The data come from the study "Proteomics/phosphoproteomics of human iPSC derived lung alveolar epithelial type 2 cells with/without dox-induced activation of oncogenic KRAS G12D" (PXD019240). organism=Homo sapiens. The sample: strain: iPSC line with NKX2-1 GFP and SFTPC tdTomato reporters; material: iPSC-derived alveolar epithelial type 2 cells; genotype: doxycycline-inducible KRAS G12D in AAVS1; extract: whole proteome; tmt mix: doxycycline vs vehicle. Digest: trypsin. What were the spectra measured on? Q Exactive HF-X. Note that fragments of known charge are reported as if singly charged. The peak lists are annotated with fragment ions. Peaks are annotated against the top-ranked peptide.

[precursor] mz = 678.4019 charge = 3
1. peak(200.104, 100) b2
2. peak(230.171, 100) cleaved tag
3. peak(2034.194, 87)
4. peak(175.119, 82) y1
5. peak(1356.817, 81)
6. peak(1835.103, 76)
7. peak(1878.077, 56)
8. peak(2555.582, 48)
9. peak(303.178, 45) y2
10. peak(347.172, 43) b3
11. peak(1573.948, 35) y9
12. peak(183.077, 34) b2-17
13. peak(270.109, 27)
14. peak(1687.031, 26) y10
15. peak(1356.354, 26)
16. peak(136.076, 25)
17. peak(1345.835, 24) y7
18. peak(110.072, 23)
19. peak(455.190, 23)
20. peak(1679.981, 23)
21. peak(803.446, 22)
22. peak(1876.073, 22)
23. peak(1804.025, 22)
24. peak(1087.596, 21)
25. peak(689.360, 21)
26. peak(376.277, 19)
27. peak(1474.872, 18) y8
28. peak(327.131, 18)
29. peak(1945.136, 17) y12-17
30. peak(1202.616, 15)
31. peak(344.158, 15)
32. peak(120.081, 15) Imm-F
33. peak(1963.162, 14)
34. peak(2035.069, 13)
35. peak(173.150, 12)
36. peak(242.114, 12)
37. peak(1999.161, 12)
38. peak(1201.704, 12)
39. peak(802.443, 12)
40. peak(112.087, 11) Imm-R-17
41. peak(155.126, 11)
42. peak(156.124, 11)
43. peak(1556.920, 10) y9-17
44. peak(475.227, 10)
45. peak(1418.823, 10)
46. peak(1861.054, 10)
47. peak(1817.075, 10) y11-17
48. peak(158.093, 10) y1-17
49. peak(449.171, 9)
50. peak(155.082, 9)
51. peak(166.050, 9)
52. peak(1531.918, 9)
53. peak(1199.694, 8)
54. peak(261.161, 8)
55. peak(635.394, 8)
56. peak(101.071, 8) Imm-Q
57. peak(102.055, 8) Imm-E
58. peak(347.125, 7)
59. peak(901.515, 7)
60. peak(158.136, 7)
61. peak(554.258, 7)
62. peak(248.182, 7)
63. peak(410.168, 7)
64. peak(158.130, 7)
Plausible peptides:
1. AQFLVEK(tmt)AK(tmt)QEQR (99%)
Modifications: a TMT 6/10/11-plex tag on K7 and a TMT 6/10/11-plex tag on K9 | Elemental formula: C85[13C]8H155N23[15N]2O25 | Cleavages seen: 7 of 12 | Species: Homo sapiens | Order not shown by the fragments: A1-Q2, K7-E11